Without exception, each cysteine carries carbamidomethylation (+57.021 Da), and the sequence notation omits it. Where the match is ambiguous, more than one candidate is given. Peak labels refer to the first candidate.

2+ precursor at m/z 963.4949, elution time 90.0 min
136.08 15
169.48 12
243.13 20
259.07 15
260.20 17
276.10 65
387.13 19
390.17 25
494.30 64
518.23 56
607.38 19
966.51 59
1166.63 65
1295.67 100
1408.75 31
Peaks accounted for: y2 +LK (260.20), y4 +AY (494.30), y5 +L (607.38), y8 +TEE (966.51), y10 +SL (1166.63), y11 +E (1295.67), y12 +I (1408.75), b2 +LE (243.13), b3 +M(+15.99) (390.17), b4 +Q (518.23), M(+15.99)Q internal (276.10), Y immonium (136.08)
Match: LEM(+15.99)QIESLTEELAYLK
Probability: 99%
Runners-up: n/a
Modifications: oxidation on M3 | Molecular formula: C85H140N18O30S | Calculated mass: 1924.9703 Da | Precursor error: +2.5 ppm | Explained intensity: 92% | Cleavages seen: 9 of 15 | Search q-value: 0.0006 | Protein: Keratin, type I cytoskeletal 10 (KRT10, P13645) | Taxon: Homo sapiens | Termini: one end was not made by the enzyme | Residues the ladder does not order: L1-E2, S7-L8, T9-E11, A13-Y14, L15-K16

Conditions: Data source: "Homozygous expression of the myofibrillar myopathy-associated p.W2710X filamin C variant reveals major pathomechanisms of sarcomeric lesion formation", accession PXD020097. Organism of origin: Mus musculus. Sample conditions: material: soleus muscle fiber sarcoplasm, laser-microdissected; extract: tryptic digest. The digest was prepared with trypsin. Which instrument? Q Exactive.